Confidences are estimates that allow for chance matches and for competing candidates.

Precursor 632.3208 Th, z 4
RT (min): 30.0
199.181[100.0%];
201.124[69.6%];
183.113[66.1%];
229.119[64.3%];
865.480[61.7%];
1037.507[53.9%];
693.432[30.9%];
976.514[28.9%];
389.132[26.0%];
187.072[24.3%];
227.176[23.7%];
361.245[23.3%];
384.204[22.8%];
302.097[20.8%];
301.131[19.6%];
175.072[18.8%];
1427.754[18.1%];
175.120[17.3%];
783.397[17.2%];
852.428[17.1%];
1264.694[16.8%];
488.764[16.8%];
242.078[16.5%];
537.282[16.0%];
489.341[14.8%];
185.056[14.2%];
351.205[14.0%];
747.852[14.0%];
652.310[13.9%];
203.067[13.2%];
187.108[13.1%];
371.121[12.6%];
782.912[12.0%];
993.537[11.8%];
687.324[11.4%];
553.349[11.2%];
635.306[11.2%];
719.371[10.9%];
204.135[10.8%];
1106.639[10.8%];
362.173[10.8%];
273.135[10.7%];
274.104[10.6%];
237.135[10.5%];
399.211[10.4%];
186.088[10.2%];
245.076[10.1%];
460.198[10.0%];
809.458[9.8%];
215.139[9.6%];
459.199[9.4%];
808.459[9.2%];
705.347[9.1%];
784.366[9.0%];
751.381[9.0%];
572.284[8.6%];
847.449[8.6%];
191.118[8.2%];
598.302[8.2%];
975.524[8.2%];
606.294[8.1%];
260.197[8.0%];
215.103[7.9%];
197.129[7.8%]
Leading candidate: LDSGEDVFVHYSALQGDGFKTLK, probability 0.99
Formula: C114H172N28O37; Theoretical neutral mass: 2525.2438 Da; Bonds covered: 11 of 22; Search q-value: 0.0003; Protein: DNA-binding transcriptional repressor (cspE, A0A0K2GBE9); Location: 21-43; Species: Nitrospira moscoviensis; Neutral mass: 2525.254 Da
Matched peaks: y2 = 260.197 | y3 = 361.245 | y4 = 489.341 | y6 = 693.432 | y7 = 808.459 | y8 = 865.480 | y9 = 993.537 | y12 = 1264.694 | y13 = 1427.754 | y14++ = 782.912 | b2 = 229.119 | y9-H2O = 975.524 | y9-NH3 = 976.514 | y9-NH3++ = 488.764 | a2 = 201.124 | internal-SGE = 274.104 | internal-GED = 302.097 | internal-DVF = 362.173 | internal-FVH = 384.204 | internal-DSGE = 389.132 | internal-HYSA = 459.199

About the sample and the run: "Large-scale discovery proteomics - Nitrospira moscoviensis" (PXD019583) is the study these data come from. Species sampled: Nitrospira moscoviensis. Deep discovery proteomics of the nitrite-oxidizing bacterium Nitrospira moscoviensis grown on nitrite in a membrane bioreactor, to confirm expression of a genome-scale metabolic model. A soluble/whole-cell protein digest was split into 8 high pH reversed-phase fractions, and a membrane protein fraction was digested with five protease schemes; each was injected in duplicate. Sample details: strain: M-1; genome: NZ_CP011801.1; material: cells; medium: NOB mineral salts medium with nitrite; setting: membrane bioreactor, steady state; extract: membrane protein fraction (DDM solubilised). The digest was prepared with trypsin. The spectra were recorded on Q Exactive.